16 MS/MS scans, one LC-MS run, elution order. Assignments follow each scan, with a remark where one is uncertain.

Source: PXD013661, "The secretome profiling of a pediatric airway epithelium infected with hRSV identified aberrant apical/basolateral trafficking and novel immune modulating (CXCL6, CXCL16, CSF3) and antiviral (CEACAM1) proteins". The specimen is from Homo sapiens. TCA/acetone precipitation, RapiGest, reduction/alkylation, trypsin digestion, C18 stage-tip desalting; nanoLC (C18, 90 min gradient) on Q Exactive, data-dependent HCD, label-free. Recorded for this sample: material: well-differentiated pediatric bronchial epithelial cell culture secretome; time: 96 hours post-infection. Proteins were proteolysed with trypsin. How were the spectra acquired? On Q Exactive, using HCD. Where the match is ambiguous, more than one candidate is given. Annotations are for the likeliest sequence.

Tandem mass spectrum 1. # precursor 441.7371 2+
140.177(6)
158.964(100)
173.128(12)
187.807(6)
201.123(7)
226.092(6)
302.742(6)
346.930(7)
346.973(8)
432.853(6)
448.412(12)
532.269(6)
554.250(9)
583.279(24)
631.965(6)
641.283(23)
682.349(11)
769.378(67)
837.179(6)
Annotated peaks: no ion series assigned
Leading candidate: unknown
Neutral mass: 881.460 Da

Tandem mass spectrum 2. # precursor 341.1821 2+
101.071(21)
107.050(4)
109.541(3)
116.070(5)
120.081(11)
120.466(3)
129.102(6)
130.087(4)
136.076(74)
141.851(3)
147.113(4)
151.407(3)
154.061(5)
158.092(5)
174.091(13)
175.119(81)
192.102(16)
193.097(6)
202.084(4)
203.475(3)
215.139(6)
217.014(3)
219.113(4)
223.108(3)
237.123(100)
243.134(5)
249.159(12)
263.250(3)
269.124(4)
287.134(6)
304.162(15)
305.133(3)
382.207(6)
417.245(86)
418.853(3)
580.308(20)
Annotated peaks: no ion series assigned
Leading candidate: unassigned
Neutral mass: 680.350 Da

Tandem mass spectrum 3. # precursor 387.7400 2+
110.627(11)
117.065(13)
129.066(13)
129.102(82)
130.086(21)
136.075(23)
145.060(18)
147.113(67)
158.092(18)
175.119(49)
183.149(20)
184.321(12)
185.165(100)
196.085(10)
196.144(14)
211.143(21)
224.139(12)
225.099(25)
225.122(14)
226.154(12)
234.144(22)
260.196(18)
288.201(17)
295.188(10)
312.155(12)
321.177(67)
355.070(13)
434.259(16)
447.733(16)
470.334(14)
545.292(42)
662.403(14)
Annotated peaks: no ion series assigned
Leading candidate: no reliable match
Neutral mass: 773.465 Da

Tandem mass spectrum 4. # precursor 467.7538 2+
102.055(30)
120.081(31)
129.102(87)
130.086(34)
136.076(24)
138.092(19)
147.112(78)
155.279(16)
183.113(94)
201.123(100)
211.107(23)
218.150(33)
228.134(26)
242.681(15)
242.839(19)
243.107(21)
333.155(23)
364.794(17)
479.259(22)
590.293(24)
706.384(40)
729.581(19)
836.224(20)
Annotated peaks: no ion series assigned
Leading candidate: unidentified
Neutral mass: 933.493 Da

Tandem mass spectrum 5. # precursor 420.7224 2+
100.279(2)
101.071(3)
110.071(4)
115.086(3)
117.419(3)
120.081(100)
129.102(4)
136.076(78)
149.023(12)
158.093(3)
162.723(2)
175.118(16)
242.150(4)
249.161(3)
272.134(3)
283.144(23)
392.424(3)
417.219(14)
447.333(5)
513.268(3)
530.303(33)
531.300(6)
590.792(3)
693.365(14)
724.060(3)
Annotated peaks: no ion series assigned
Leading candidate: no peptide assigned
Neutral mass: 839.430 Da

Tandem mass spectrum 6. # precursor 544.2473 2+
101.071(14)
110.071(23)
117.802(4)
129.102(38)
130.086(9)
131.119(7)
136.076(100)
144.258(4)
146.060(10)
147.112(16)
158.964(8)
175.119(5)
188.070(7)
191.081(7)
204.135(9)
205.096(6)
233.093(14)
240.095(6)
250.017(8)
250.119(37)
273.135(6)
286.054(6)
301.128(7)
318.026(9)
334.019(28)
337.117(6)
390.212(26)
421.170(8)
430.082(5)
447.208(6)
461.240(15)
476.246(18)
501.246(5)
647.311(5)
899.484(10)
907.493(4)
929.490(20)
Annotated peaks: 147.112 y1 +K, 204.135 y2 +G, 390.212 y3 +W, 647.311 y5 +EQ, 129.102 y1-18, 130.086 y1-17, 501.246 y4-17, 250.119 a2, 421.170 internal YEQ, 101.071 imm. Q, 136.076 imm. Y
Leading candidate: NYYEQWGK - medium
Neutral mass: 1086.480 Da

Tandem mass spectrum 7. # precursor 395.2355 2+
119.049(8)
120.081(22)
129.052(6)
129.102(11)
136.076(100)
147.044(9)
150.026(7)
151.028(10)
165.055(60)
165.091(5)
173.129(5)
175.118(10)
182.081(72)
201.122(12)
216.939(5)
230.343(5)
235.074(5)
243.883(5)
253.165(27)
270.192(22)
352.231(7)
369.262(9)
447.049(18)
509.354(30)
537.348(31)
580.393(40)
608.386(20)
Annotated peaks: no ion series assigned
Leading candidate: unidentified
Neutral mass: 788.456 Da

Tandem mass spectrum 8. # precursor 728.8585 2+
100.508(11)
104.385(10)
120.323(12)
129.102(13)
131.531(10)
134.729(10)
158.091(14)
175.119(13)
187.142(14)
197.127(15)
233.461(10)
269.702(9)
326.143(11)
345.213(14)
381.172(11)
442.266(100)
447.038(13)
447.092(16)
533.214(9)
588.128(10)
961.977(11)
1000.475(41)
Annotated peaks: no ion series assigned
Leading candidate: unknown
Neutral mass: 1455.702 Da

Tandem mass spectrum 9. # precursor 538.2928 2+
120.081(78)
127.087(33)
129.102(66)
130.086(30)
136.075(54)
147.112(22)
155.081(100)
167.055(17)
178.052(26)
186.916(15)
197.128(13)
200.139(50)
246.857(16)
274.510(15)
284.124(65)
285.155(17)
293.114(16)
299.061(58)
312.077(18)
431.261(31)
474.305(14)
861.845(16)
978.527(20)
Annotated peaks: no ion series assigned
Leading candidate: no peptide assigned
Neutral mass: 1074.571 Da

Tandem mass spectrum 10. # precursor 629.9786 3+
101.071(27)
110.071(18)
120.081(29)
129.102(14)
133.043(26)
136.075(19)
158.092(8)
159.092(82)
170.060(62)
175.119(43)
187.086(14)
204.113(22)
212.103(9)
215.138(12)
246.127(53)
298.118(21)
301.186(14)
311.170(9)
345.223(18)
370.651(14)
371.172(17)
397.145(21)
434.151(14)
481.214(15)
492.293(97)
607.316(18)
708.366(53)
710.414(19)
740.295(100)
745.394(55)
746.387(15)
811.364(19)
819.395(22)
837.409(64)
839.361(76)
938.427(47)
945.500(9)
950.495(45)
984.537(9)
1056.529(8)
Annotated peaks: 175.119 y1 +R, 938.427 y7, 837.409 b7, 950.495 b8 +L, 158.092 y1-17, 819.395 b7-18, 101.071 imm. Q, 110.071 imm. H, 159.092 imm. W
Leading candidate: VASHWQQLMLKM[Oxidation]EDR - very low; alternatively VASHWQQLM[Oxidation]LKMEDR - very low
The doubt is over which residue is modified.
Neutral mass: 1886.914 Da

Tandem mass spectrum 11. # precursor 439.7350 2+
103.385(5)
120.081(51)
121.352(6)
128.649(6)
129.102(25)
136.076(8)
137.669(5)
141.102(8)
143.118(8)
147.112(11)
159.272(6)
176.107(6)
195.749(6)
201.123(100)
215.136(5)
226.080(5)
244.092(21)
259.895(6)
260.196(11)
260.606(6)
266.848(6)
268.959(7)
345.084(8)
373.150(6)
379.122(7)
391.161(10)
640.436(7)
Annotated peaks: no ion series assigned
Leading candidate: none found
Neutral mass: 877.455 Da

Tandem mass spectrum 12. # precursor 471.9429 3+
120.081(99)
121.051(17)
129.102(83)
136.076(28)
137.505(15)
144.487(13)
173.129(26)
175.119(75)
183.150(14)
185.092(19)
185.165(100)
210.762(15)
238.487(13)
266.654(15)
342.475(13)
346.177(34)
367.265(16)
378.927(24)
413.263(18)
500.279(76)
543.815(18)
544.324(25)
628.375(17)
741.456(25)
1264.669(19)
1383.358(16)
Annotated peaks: no ion series assigned
Leading candidate: unassigned
Neutral mass: 1412.807 Da

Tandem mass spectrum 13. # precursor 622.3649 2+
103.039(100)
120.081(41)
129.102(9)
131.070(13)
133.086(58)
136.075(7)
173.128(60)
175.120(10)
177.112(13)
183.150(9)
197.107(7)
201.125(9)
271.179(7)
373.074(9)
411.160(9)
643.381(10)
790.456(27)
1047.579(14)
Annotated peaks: no ion series assigned
Leading candidate: unidentified
Neutral mass: 1242.715 Da

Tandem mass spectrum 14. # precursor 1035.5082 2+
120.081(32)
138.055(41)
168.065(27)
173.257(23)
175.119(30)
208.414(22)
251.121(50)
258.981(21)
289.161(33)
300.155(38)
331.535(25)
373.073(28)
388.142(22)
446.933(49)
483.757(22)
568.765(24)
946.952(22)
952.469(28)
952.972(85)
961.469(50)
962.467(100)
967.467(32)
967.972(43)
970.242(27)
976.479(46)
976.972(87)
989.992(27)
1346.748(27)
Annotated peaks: no ion series assigned
Leading candidate: no reliable match
Neutral mass: 2069.002 Da

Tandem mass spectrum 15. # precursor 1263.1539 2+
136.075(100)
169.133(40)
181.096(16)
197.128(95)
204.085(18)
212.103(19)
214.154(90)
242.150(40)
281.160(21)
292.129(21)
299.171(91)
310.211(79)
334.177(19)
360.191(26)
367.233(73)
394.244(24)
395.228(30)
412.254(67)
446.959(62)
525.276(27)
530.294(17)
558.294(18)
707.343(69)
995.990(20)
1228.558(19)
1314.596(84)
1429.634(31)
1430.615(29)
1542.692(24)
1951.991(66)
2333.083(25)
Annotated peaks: 707.343 y6, 1314.596 y12, 1429.634 y13 +D, 1542.692 y14 +I, 242.150 b2 +QI, 299.171 b3 +G, 412.254 b4 +L, 281.160 b3-18, 394.244 b4-18, 395.228 b4-17, 558.294 b5-17, 214.154 a2, 169.133 internal PV-28, 197.128 internal PV, 212.103 internal NP, 310.211 internal PVL, 334.177 internal GLY, 360.191 internal YPV, 136.075 imm. Y
Leading candidate: QIGLYPVLVIDSSGYVNPNYTGR - fairly high
Calculated monoisotopic mass: 2524.2962 Da; Explained intensity: 71%; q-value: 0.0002; Protein: Polymeric immunoglobulin receptor (PIGR, P01833); Neutral mass: 2524.293 Da; Stretches of unproven order: Q1-I2, Y5-V9, S12-N17, P18-R23

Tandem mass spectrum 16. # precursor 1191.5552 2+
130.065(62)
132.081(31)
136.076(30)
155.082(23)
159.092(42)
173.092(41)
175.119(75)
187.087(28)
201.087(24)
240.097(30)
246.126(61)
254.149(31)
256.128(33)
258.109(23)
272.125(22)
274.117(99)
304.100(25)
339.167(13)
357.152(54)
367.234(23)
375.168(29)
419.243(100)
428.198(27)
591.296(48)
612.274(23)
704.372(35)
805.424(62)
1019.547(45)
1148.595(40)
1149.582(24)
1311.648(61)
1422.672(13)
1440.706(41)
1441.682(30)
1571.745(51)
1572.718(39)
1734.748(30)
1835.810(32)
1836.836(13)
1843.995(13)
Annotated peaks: 175.119 y1 +R, 419.243 y3 +MI, 591.296 y5 +GD, 704.372 y6 +L, 805.424 y7 +T, 1019.547 y9 +TL, 1148.595 y10 +E, 1311.648 y11 +Y, 1440.706 y12 +E, 1571.745 y13 +M, 274.117 b2 +SW, 375.168 b3 +T, 1422.672 y12-18, 357.152 b3-18, 428.198 b4-18, 246.126 a2, 155.082 internal TA-18, 173.092 internal TA, 136.076 imm. Y, 159.092 imm. W
Leading candidate: SWTATTYMEYETLTLGDMIR - high
Calculated monoisotopic mass: 2381.0919 Da; Explained intensity: 64%; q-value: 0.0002; Protein: Dipeptidyl peptidase 1 (CTSC, P53634); Neutral mass: 2381.096 Da; Stretches of unproven order: S1-W2, A4-Y7, T12-L13, G16-D17, M18-I19